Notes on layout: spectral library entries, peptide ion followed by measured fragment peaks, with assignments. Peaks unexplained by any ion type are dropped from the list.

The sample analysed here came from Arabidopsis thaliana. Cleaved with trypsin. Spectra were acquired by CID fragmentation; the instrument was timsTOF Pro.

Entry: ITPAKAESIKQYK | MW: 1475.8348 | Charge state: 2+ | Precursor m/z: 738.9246
idx	M/Z	norm. int.	Ion
1	329.222	5	SIK internal
2	368.234	4	PAKA internal
3	421.210	4	y3-NH3
4	438.236	9	y3
5	547.819	5	y9^2+
6	566.338	4	y4
7	575.334	4	b11-H2O^2+
8	584.306	3	PAKAES internal
9	584.351	6	b11^2+
10	622.850	8	y11-H2O^2+
11	631.869	46	y11^2+
12	711.419	4	b7
13	766.453	2	y6
14	895.487	9	y7
15	966.537	20	y8
16	1167.706	3	b11
17	1262.718	9	y11
18	1363.779	39	y12
19	1476.857	100	p
Estimated confidence: 99%

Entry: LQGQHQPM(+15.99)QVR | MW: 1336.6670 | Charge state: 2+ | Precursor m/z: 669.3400
idx	M/Z	norm. int.	Ion
1	402.249	2	y3
2	427.238	1	b4
3	456.237	1	y7^2+
4	564.305	4	b5
5	582.345	7	y5-CH4SO
6	646.344	11	y5
7	692.359	11	b6
8	774.399	5	y6
9	847.463	2	y7-CH4SO
10	911.465	5	y7
11	1096.546	11	y9
12	1224.611	5	y10
13	1337.691	100	p
Estimated confidence: 99%

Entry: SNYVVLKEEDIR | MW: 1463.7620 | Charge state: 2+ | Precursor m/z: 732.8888
idx	M/Z	norm. int.	Ion
1	185.060	1	b2-NH3
2	288.205	22	y2
3	347.140	2	b3-H2O
4	365.149	13	b3
5	403.235	2	y3
6	447.188	3	b4-NH3
7	464.221	19	b4
8	501.286	1	y8^2+
9	532.282	12	y4
10	542.322	1	y9-NH3^2+
11	550.829	5	y9^2+
12	563.298	12	b5
13	632.359	4	y10^2+
14	661.324	10	y5
15	676.368	6	b6
16	689.389	3	y11^2+
17	789.427	9	y6
18	885.485	3	y7-NH3
19	902.509	18	y7
20	916.502	2	b8-NH3
21	933.512	1	b8
22	1001.577	15	y8
23	1062.575	1	b9
24	1100.647	10	y9
25	1101.650	12	y9 isotope
26	1177.590	5	b10
27	1178.598	6	b10 isotope
28	1464.797	100	p
Estimated confidence: 99%

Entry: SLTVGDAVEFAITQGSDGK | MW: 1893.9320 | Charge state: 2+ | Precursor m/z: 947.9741
idx	M/Z	norm. int.	Ion
1	284.167	55	b3-H2O
2	302.174	50	b3
3	319.168	14	y3
4	383.228	23	b4-H2O
5	401.243	16	b4
6	440.250	12	b5-H2O
7	463.223	35	y5
8	573.300	15	b6
9	591.282	26	y6
10	616.340	12	a7
11	644.333	29	b7
12	692.338	100	y7
13	743.403	73	b8
14	797.406	14	y16^2+
15	805.419	43	y8
16	854.409	17	b9-H2O
17	872.440	16	b9
18	876.438	19	y9
19	1023.513	55	y10
20	1134.546	14	y11-H2O
21	1152.577	56	y11
22	1203.629	11	b12
23	1790.920	41	y18-NH3
Estimated confidence: 99%

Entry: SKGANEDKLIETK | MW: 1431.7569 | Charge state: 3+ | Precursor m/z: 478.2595
idx	M/Z	norm. int.	Ion
1	231.138	7	y2-NH3
2	248.166	16	y2
3	359.195	20	y3-H2O
4	377.200	9	y3
5	415.711	7	b8^2+
6	472.270	26	p-H2O^3+
7	488.280	10	y8^2+
8	490.287	8	y4
9	536.303	9	y9-H2O^2+
10	587.286	16	b6
11	593.317	8	b11^2+
12	609.329	100	y11^2+
13	684.300	7	b7-H2O
14	731.474	22	y6
15	812.409	7	b8-H2O
16	1072.553	31	y9-NH3
17	1327.733	24	y12-H2O
Estimated confidence: 99%